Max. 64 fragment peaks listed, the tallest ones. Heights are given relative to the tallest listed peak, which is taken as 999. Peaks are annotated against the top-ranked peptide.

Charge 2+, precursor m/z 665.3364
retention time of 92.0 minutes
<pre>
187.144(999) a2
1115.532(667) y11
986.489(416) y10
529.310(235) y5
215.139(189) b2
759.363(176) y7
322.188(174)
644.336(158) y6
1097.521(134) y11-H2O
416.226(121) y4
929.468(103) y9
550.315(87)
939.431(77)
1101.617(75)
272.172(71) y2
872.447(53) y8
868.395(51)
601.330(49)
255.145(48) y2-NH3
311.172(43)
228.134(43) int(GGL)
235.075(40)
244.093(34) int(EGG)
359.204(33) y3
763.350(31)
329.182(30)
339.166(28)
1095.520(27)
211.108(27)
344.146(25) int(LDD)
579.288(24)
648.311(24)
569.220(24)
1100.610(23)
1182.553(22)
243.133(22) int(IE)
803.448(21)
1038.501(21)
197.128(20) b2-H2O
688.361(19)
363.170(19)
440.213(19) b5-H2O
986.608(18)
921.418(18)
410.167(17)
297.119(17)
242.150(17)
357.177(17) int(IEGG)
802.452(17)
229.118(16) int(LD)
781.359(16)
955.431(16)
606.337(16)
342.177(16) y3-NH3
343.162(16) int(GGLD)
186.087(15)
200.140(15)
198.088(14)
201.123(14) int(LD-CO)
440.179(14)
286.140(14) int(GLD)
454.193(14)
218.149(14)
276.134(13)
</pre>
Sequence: TIEGGLDDLGSPR, probability 0.99
Elemental formula: C55H92N16O22
Intensity explained: 76%
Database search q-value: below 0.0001
Source protein: Uncharacterized protein (CT1924, Q8KB65)
Residues: 35-47
Protein's organism: Chlorobaculum tepidum
Observed mass: 1328.658 Da
Stretches of unproven order: T1-I2, P12-R13

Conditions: The sample originates from Chlorobaculum tepidum TLS. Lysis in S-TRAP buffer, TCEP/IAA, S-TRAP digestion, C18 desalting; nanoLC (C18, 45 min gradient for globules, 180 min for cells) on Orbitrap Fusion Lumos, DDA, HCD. The sample: material: whole cell lysate; time: 40 hours post incubation. Enzymatic digestion was performed using trypsin. Fragmentation method: HCD.